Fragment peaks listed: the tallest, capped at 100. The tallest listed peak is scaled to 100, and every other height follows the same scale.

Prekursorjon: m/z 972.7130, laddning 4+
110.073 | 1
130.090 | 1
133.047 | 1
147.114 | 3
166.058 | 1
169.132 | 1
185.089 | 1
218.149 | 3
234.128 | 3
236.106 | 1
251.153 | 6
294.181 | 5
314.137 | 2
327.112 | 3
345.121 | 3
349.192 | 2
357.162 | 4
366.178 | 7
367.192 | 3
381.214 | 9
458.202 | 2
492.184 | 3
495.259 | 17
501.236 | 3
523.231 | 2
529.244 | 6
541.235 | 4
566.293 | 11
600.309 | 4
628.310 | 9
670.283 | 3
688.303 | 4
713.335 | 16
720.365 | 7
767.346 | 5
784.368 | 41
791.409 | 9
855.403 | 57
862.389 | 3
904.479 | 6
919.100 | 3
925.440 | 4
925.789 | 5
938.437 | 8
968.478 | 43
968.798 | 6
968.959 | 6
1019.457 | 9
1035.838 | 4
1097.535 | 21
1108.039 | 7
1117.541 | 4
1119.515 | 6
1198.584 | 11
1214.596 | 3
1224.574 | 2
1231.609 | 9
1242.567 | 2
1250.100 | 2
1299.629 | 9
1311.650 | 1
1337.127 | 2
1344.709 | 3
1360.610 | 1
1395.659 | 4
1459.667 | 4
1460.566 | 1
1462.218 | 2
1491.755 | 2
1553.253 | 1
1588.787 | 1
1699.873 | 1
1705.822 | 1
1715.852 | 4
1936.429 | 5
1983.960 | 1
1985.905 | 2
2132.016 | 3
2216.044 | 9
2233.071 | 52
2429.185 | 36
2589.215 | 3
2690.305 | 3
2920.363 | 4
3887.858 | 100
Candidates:
* IHDYVGNGYVILFSHPGDFTPVC[+57.0215]TTELAAM[+15.9949]ANYAK (prob. 99%)
Calculated monoisotopic mass: 3886.8335 Da; Error: -2.7 ppm; Intensity explained: 82%; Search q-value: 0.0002; Neutral mass: 3886.823 Da
What each peak is: 3887.86 is p, 855.40 is y8, 2233.07 is b20, 968.48 is y9, 784.37 is y7, 2429.19 is b22, 1097.54 is y10, 495.26 is y4, 713.34 is y6, 566.29 is y5, 1198.58 is y11, 1019.46 is b9, 381.21 is y3, 1299.63 is y12, 2216.04 is b20-NH3, 791.41 is y8-CH4SO, 1231.61 is b11, 628.31 is b5, 1108.04 is b20-H2O^2+, 720.37 is y7-CH4SO, 366.18 is b3, 251.15 is b2, 529.24 is b4, 767.35 is y7-NH3, 2920.36 is b26, 688.30 is internal-PVC[+57.0215]TTE, 1459.67 is y13, 357.16 is y6^2+, 1395.66 is y13-CH4SO, 1715.85 is b15, 2690.31 is b24, 2589.22 is b23, 218.15 is y2, 1214.60 is b11-NH3, 147.11 is y1, 1344.71 is b12, 2132.02 is b19, 501.24 is b9-H2O^2+, 1337.13 is b24-NH3^2+, 1491.76 is b13, 110.07 is imm(H)

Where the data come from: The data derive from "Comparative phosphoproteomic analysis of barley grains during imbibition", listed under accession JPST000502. Sample conditions: organism: Hordeum vulgare; strain: Golden Promise; material: embryo; extract: phosphopeptide enrichment (HAMMOC, titania). The peptides come from proteins digested with trypsin. Measurements were performed with TripleTOF 5600 as the instrument.